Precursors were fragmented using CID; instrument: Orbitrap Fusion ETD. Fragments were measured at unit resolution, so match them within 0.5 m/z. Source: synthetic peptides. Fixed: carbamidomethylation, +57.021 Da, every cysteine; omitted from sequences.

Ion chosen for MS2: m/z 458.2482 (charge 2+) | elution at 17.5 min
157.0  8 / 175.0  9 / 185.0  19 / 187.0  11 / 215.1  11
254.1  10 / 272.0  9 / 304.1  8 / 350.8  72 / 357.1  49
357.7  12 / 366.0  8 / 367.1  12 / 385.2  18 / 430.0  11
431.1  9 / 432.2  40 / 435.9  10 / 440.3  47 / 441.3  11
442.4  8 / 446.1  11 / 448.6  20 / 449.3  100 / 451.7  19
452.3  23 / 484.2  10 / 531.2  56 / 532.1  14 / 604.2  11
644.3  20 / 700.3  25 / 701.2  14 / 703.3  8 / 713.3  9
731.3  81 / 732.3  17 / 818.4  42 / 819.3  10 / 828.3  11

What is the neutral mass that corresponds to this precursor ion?
914.482 Da, where the mass equals 2 times (m/z − 1.00728).

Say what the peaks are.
[(157.0, "a2"), (175.0, "y1"), (185.0, "b2"), (254.1, "b3-H2O"), (272.0, "b3"), (304.1, "y2"), (357.1, "y6-H2O++ or a4"), (366.0, "y6++"), (367.1, "b4-H2O"), (385.2, "b4"), (432.2, "y3"), (449.3, "parent-H2O++"), (484.2, "b5"), (531.2, "y4"), (532.1, "y4 13C"), (644.3, "y5"), (713.3, "y6-H2O or a7"), (731.3, "y6"), (732.3, "y6 13C"), (818.4, "y7"), (819.3, "y7 13C")]

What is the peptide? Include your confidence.
PSSLVQER
Probability: 0.99
Other contenders: none

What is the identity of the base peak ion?
The peak at m/z 449.3 is assigned to parent-H2O++, which represents the whole peptide after loss of water.

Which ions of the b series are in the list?
b2, b3, b4 and b5.